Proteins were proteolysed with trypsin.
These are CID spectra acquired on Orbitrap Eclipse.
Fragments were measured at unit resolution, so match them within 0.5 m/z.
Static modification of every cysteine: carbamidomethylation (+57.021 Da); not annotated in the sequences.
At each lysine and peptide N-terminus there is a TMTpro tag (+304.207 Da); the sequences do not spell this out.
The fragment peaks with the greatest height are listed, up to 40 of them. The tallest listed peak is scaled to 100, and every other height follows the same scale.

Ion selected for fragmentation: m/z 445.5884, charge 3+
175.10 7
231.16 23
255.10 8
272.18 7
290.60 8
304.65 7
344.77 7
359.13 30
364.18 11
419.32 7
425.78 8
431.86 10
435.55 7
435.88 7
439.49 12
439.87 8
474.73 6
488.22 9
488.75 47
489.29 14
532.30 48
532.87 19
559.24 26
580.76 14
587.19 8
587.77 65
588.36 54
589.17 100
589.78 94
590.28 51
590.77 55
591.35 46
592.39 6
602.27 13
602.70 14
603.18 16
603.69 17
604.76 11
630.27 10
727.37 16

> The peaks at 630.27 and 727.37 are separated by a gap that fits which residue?
Between the peaks lies a gap of 97.10, matching proline (P), for which the residue mass is 97.05.

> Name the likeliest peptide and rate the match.
RFPAAESPR - 0.99

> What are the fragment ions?
y(1) (175.10), y(2) (272.18), y(3) (359.13), y(4) (488.22), y(5) (559.24), y(6) (630.27), y(7) (727.37), y(7) 2+ (364.18), b(1) 2+ (231.16), b(2) 2+ (304.65), b(6) 2+ (488.75), b(7) 2+ (532.30), b(8) 2+ (580.76), y(2)-NH3 (255.10), p-H2O 3+ (439.87)

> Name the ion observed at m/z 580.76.
Identity of m/z 580.76: b(8) 2+ - the first 8 residues (RFPAAESP), charge 2+.

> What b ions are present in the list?
b1, b2, b6, b7 and b8.